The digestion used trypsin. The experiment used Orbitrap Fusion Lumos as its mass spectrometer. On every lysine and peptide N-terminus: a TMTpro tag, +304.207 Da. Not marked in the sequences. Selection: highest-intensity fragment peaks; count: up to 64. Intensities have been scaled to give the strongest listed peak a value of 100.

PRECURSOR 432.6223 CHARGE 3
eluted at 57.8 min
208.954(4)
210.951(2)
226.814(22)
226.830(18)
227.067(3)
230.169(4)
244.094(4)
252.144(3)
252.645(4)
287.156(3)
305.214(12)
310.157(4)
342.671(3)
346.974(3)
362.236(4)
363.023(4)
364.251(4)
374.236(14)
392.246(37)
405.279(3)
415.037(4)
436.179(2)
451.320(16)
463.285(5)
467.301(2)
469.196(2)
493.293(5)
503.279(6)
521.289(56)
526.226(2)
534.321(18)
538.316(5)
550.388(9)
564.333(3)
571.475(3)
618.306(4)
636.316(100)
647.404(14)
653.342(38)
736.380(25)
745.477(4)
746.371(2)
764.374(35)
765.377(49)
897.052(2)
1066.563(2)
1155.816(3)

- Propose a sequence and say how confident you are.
    SAALVVK (0.98)

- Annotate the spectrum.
  305.214  tag ion
364.251  a1
392.246  b1
451.320  y1
463.285  b2
534.321  b3
550.388  y2
647.404  b4

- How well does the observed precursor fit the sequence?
  Computed m/z 432.6229, giving -1.5 ppm error.

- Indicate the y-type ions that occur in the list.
  y1 and y2.

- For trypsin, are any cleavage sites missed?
  No missed sites.

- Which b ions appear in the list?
  b1, b2, b3 and b4.